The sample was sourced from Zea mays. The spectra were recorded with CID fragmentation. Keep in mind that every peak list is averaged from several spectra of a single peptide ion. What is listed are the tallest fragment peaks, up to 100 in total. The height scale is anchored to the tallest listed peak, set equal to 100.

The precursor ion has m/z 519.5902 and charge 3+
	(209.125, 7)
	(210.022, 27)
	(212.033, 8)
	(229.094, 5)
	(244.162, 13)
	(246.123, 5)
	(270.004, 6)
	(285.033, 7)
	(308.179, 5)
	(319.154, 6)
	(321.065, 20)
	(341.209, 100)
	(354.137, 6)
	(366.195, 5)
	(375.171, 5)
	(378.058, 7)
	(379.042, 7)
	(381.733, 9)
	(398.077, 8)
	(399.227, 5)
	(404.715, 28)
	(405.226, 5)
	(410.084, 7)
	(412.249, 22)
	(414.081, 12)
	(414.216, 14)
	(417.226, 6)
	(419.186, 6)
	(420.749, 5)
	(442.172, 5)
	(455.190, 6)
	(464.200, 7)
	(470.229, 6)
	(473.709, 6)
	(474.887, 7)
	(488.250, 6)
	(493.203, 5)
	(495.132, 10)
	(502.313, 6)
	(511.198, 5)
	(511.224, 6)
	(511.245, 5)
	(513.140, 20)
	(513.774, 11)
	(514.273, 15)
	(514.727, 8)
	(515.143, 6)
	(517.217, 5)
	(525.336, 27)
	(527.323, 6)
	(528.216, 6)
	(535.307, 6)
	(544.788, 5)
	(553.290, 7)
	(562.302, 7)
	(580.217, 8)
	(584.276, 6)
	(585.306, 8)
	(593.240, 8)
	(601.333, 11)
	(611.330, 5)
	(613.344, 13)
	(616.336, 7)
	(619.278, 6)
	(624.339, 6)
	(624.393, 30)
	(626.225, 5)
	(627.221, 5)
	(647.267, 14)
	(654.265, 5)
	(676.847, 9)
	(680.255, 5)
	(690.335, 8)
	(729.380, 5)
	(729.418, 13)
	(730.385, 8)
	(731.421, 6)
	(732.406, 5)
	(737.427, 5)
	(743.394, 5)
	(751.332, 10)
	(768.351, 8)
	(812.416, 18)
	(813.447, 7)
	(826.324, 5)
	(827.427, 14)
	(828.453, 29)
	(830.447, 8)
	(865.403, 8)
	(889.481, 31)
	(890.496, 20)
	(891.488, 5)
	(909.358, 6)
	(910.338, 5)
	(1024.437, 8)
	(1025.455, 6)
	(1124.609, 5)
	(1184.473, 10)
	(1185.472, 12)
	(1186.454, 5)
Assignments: 502.31 [y4]; 731.42 [y6]; 889.48 [y8]; 513.77 [y9++]; 562.30 [y10++]; 321.07 [b2]; 826.32 [b7]; 528.22 [b9++]; 1184.47 [b10]; 613.34 [y5-NH3]; 553.29 [y10-H2O++]; 690.34 [y12-NH3++]; 354.14 [b6-H2O++]; 909.36 [b8-H2O]; 455.19 [b8-H2O++]; 890.50 [y8 isotope]; 891.49 [y8 2nd isotope]; 1185.47 [b10 isotope]
Best candidate: C(cam)C(cam)LPHGTTQEIIK, 99%
Mods: carbamidomethylation on C1 and carbamidomethylation on C2; Molecular formula: C65H109N19O21S2; Calculated monoisotopic mass: 1555.7487 Da; Share of listed intensity explained: 19%; Bond coverage: 7 of 12; Residues whose order the peaks leave open: G6-T7, T8-Q9, I11-K13